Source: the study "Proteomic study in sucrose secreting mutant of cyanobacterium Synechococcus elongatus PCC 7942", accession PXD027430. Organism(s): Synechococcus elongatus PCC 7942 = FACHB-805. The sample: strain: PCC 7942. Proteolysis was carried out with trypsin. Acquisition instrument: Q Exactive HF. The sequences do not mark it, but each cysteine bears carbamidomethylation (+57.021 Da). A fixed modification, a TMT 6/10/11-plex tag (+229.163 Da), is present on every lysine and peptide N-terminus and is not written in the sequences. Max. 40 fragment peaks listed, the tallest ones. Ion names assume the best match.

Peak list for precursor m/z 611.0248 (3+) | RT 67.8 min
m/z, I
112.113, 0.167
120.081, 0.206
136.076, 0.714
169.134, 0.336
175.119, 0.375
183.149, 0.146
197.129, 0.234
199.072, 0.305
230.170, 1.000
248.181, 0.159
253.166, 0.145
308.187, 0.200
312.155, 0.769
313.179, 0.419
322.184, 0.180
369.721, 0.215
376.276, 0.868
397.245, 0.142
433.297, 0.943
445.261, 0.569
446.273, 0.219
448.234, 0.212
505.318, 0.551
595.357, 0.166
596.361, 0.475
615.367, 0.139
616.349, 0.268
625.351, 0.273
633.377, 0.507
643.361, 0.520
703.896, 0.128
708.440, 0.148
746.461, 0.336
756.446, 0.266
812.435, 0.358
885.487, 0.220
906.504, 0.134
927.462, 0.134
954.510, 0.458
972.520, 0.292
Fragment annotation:
230.170  tag ion
253.166  y2^2
308.187  y3-H2O^2
376.276  y1
445.261  b2
505.318  y2
615.367  y3-H2O
616.349  y3-NH3
625.351  b4-H2O
633.377  y3
643.361  b4
746.461  y4
756.446  b5
885.487  b6
954.510  b7-H2O
972.520  b7
Peptide call: SQPTIESILQEK
Est. probability: 99%
Alternative assignments: nothing close
Molecular formula: C75[13C]8H141N17[15N]2O26
Intensity explained: 48%
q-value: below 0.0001
Precursor neutral mass: 1830.053 Da
Order not fixed by the main ion series: S1-Q2, P3-T4